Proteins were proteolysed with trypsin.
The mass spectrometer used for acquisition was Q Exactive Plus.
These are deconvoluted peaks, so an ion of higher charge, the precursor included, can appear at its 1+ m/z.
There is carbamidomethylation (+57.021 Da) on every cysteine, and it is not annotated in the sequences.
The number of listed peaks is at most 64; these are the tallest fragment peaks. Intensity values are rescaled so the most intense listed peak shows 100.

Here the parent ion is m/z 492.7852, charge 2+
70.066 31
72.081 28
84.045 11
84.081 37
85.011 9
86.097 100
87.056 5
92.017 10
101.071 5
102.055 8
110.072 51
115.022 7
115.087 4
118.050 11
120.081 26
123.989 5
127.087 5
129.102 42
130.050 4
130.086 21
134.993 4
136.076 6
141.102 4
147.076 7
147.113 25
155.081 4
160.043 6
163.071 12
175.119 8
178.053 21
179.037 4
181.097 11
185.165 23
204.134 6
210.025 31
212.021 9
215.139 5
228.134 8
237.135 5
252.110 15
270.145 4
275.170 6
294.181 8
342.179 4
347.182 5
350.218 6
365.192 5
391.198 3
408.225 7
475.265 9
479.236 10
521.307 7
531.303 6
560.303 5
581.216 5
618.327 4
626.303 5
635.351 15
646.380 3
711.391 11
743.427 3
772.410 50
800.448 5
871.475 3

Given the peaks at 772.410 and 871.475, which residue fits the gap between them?
Difference 99.065, in line with valine (V) (residue mass 99.068).

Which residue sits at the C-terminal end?
K = lysine.

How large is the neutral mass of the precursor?
983.556 Da. Working: subtract the proton mass 1.00728 from the m/z, then multiply by 2.

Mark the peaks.
147.113 y1 +K; 294.181 y2 +F; 408.225 y3 +N; 521.307 y4 +L; 635.351 y5 +N; 772.410 y6 +H; 871.475 y7 +V; 350.218 b3 +LVH; 129.102 y1-H2O; 130.086 y1-NH3; 391.198 y3-NH3; 618.327 y5-NH3; 185.165 a2; 228.134 internal-NL; 237.135 internal-VH; 252.110 internal-HN; 342.179 internal-NLN; 365.192 internal-HNL; 479.236 internal-HNLN; 72.081 immonium V; 84.081 immonium K-NH3; 86.097 immonium L/I; 87.056 immonium N; 110.072 immonium H; 120.081 immonium F

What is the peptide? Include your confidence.
LVHNLNFK
Conf.: very high

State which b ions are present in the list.
b3.

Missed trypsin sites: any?
None.

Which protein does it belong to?
N-sulphoglucosamine sulphohydrolase (SGSH, P51688), residues 386 to 393.